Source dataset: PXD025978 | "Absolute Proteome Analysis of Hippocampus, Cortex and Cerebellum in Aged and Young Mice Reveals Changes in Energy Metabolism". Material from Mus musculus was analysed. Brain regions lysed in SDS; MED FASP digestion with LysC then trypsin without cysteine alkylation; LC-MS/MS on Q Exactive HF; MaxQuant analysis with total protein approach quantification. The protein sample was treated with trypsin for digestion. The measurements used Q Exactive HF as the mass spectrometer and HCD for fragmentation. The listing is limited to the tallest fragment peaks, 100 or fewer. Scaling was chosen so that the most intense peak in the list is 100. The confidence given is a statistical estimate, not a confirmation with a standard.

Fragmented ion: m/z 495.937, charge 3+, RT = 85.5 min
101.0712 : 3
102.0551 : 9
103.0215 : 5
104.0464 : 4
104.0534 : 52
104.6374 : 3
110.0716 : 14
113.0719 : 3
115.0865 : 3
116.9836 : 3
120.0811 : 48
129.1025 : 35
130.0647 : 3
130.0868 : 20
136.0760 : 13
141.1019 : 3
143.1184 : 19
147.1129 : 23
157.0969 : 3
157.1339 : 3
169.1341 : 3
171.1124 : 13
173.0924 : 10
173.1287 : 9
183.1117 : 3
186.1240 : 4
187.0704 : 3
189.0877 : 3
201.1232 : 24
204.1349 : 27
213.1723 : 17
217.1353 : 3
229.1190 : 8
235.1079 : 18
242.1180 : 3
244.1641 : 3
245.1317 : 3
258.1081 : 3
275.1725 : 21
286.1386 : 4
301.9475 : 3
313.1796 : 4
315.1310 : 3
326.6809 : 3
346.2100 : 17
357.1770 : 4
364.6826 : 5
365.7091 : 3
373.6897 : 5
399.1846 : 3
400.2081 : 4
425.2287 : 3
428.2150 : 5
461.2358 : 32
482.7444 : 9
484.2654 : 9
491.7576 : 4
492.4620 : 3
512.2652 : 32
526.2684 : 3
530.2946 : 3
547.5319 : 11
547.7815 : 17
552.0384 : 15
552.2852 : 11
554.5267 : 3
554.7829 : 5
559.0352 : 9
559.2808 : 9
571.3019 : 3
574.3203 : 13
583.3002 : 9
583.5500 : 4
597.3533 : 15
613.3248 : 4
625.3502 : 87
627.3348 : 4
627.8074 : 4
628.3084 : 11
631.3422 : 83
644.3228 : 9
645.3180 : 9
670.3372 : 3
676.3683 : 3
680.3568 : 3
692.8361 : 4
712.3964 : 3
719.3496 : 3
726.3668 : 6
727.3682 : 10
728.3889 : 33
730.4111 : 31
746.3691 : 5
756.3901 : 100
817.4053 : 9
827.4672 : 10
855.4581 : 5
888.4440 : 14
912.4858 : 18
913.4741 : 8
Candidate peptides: {"[-17.0265]-QMRILMVGLDAAGK": "99%"}
Monoisotopic mass: 1484.7843 Da; Backbone bonds with an ion: 11 of 13; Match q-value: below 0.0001; Stretches of unproven order: Q1-R3
Fragment matches: {"Q immonium": 101.0712, "M immonium": 104.0534, "y1-H2O": 129.1025, "y1-NH3": 130.0868, "int(GL-CO)": 143.1184, "y1": 147.1129, "int(VG)": 157.0969, "int(GL)": 171.1124, "y2-H2O": 186.1240, "int(DA)": 187.0704, "int(LD-CO)": 201.1232, "y2": 204.1349, "int(LM-CO)": 217.1353, "int(LD)": 229.1190, "int(LM)": 245.1317, "int(DAA)": 258.1081, "y3": 275.1725, "int(GLD)": 286.1386, "b5(2+)": 313.1796, "int(DAAG)": 315.1310, "y4": 346.2100, "int(GLDA)": 357.1770, "y8(2+)": 365.7091, "b3": 399.1846, "y5": 461.2358, "b4": 512.2652, "y6": 574.3203, "a5": 597.3533, "b5": 625.3502, "y7": 631.3422, "y8-H2O": 712.3964, "y8": 730.4111, "b6": 756.3901, "a7": 827.4672, "b7": 855.4581, "b8": 912.4858}